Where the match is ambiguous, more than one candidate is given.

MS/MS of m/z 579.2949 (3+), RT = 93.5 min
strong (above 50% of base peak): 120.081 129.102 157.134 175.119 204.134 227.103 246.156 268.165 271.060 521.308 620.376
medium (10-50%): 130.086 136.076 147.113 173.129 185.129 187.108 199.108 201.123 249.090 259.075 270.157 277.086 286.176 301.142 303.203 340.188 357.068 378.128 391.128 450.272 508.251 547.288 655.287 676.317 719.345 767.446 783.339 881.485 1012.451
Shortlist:
* ALTVPELTQQM[Oxidation]FDAR (high, 99%)
Molecular formula: C75H122N20O25S; Mass error: +1.0 ppm; Matched intensity: 40%; Backbone bonds with an ion: 9 of 14; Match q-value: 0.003; Protein match: Tubulin beta-6 chain (TUBB6, Q9BUF5); Location: 283-297; Neutral mass: 1734.863 Da; Order not fixed by the main ion series: A1-L2, P5-L7, T8-Q9, F12-D13
What each peak is: 120.081: immonium F, 157.134: a2, 175.119: y1, 185.129: b2, 246.156: y2, 268.165: b3-H2O, 286.176: b3, 340.188: internal-PEL, 508.251: y4, 655.287: y5, 676.317: y11++, 719.345: y6-CH4SO, 783.339: y6, 1012.451: y8

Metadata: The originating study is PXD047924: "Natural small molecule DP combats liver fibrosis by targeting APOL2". Organism of origin: Homo sapiens. Experimental condition: strain: LX-2; material: hepatic stellate cell lysate (in vitro labeling); comparison: 20 µM DP-PT probe versus 20 µM DP-PT probe plus 100 µM DP. Protease used: trypsin. The peptide ions were fragmented by HCD; the mass spectrometer was Q Exactive.